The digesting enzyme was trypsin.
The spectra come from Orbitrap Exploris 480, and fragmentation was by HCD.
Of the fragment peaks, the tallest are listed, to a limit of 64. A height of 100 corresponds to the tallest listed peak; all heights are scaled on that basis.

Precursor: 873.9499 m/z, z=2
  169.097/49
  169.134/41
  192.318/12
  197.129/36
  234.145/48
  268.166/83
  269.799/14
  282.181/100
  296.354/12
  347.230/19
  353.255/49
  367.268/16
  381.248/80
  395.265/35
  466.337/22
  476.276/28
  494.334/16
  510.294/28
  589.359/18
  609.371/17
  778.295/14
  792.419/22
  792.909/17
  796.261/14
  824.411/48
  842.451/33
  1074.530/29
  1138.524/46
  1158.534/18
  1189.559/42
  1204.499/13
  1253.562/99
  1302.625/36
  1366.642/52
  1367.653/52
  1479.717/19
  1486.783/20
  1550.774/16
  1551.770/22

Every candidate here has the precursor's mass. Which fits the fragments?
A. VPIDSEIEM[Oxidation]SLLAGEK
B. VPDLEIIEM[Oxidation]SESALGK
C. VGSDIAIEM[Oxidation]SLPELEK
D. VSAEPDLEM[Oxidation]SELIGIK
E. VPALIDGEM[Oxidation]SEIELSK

Select E (VPALIDGEM[Oxidation]SEIELSK).

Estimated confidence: confident, 99%
Marked peaks: 282.18 is internal PAL | 1253.56 is y11+ | 268.17 is b3+ | 381.25 is b4+ | 1367.65 is y12+ iso1 | 1366.64 is y12+ | 353.26 is a4+ | 169.10 is internal PA | 824.41 is y15++ | 234.15 is y2+ | 1138.52 is y10+ | 1189.56 is y11-CH4SO+ | 169.13 is a2+ | 197.13 is b2+ | 395.27 is internal PALI | 1074.53 is y10-CH4SO+ | 476.28 is y4+ | 510.29 is internal PALID | 1551.77 is y14+ iso1 | 466.34 is a5+ | 1479.72 is y13+ | 347.23 is y3+ | 589.36 is y5+ | 1158.53 is b11+ | 609.37 is b6+ | 1550.77 is y14+ | 494.33 is b5+